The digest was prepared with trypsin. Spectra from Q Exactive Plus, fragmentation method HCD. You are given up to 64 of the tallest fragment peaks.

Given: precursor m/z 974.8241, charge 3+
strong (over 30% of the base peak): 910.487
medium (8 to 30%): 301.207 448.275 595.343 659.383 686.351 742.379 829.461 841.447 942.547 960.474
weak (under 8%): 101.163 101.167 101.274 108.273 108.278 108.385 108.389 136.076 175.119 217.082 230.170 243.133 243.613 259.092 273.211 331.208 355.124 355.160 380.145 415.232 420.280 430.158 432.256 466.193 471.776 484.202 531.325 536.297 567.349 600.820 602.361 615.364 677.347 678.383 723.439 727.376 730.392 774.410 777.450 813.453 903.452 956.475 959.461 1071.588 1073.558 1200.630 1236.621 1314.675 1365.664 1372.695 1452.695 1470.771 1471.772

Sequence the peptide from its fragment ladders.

The precursor has m/z 974.8241 and charge 3+, which gives a neutral mass of 2921.450 Da.

y ions: C-terminus first, starting mass water plus a proton (19.018):
y1 175.119: +156.101 = R
y(n) 331.208: +156.089 = a gap, perhaps R, or G + V
y(n) 432.256: +101.048 = T
y(n) 531.325: +99.069 = V
y(n) 602.361: +71.036 = A
y(n) 659.383: +57.022 = G
y(n) 774.410: +115.027 = perhaps D
y(n) 903.452: +129.042 = E
y(n) 960.474: +57.022 = G
y(n) 1073.558: +113.084 = L/I
y(n) 1236.621: +163.063 = Y
y(n) 1365.664: +129.043 = E
y(n) 1452.695: +87.031 = S
End of the y ladder to MH+: 1469.76 = a gap of unknown composition

Stepping through the b ions from the N-terminus, beginning from a proton (1.007):
b1 301.207: +300.200 = A with the terminal +229.16
b(n) 615.364: +314.157 = a gap, perhaps Q + W
b(n) 730.392: +115.028 = D
b(n) 829.461: +99.069 = V
b(n) 942.547: +113.086 = L/I
b(n) 1071.588: +129.041 = E
b(n) 1200.630: +129.042 = E
b(n) 1314.675: +114.045 = N
b(n) 1470.771: +156.096 = a gap, perhaps R, or G + V

Reading, N- to C-terminus: [TMT6plex]-A[314.157 Da]DVLEEN[156.096 Da]SEYLGE[115.027 Da]GAVT[156.089 Da]R (unresolved stretches are given as masses). Mass does not tell L from I, so L stands for either.

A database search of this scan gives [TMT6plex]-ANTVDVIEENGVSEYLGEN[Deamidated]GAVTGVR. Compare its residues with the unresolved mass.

NTV accounts for the 314.157 gap (calc. 314.159).
GV accounts for the 156.096 gap (calc. 156.090).
N[Deamidated] accounts for the 115.027 gap (calc. 115.027).
GV accounts for the 156.089 gap (calc. 156.090).
Its calculated mass is 2921.446 Da, and the precursor gives 2921.450.

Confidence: high
Fragment assignments: 136.076 (imm(Y)); 175.119 (y1); 230.170 (intact tag); 273.211 (a1); 301.207 (b1); 331.208 (y3); 380.145 (internal SEY); 415.232 (y4-NH3); 430.158 (internal EENG); 432.256 (y4); 531.325 (y5); 602.361 (y6); 615.364 (b4); 659.383 (y7); 730.392 (b5); 774.410 (y8); 829.461 (b6); 903.452 (y9); 942.547 (b7); 960.474 (y10); 1071.588 (b8); 1073.558 (y11); 1200.630 (b9); 1236.621 (y12); 1314.675 (b10); 1365.664 (y13); 1452.695 (y14); 1470.771 (b12); 1471.772 (b12 isotope)